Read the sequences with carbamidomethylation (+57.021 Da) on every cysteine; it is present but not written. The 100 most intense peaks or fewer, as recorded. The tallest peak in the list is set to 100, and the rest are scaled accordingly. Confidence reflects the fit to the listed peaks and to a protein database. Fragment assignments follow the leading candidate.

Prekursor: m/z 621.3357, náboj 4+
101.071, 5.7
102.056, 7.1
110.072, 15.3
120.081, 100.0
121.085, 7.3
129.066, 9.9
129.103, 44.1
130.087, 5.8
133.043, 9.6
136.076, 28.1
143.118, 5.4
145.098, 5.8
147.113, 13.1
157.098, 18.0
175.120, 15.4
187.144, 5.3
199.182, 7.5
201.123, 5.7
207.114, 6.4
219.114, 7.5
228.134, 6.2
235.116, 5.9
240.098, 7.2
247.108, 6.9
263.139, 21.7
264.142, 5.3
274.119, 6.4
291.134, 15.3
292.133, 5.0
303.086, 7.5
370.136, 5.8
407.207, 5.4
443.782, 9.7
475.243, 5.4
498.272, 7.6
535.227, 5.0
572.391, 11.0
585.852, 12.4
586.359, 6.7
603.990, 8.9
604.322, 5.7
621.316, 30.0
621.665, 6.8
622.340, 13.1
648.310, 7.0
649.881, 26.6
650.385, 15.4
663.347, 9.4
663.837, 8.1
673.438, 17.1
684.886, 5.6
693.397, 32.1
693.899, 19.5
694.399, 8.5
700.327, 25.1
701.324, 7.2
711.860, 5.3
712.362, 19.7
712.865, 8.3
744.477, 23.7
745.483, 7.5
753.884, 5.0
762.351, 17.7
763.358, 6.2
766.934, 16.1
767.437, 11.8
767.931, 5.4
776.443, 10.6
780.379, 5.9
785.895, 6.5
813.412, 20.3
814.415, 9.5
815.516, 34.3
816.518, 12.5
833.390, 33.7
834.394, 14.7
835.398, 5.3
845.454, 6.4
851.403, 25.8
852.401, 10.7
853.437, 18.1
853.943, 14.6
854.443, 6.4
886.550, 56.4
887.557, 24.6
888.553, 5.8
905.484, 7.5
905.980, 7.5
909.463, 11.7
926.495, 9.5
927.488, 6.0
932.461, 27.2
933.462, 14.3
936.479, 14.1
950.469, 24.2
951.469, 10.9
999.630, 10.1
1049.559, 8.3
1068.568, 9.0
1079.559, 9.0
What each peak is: y(1) +R 175.120; y(5) 572.391; y(6) +T 673.438; y(7) +A 744.477; y(8) +A 815.516; y(9) +A 886.550; y(9)²⁺ 443.782; y(10) +I 999.630; y(12)²⁺ +GN 585.852; y(14)²⁺ +GA 649.881; y(15)²⁺ +S 693.397; y(16)²⁺ +F 766.934; b(9) 851.403; b(10) +V 950.469; y(15)-NH3²⁺ 684.886; b(2)-H2O 240.098; b(5)-H2O 535.227; b(6)-H2O 648.310; b(8)-H2O 762.351; b(9)-H2O 833.390; b(10)-H2O 932.461; a(1) 102.056; GA internal 129.066; NI internal 228.134; immonium Q 101.071; immonium H 110.072; immonium F 120.081; immonium F iso1 121.085; y(12)²⁺ iso1 586.359; y(14)²⁺ iso1 650.385; y(15)²⁺ iso1 693.899; y(15)²⁺ iso2 694.399; y(7) iso1 745.483; b(8)-H2O iso1 763.358; y(16)²⁺ iso1 767.437; y(8) iso1 816.518; b(9)-H2O iso1 834.394; b(9)-H2O iso2 835.398; b(9) iso1 852.401; y(9) iso1 887.557; y(9) iso2 888.553; b(10)-H2O iso1 933.462; b(10) iso1 951.469
Putative peptide: EQASHLGGAVFSGAGNIAAATGLVKR, probability 99%
Explained intensity: 55% | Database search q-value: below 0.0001 | Order not shown by the fragments: E1-A9, G13-A14, G15-N16, G22-K25

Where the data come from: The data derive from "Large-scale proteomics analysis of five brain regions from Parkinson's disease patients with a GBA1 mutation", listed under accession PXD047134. The sample derives from Homo sapiens. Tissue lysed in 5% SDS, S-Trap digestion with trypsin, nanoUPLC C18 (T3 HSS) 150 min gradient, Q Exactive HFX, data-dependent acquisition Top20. Sample details: material: brain tissue; clinical group: idiopathic Parkinson's disease. Protein cleavage by trypsin. The peptide ions were fragmented by HCD.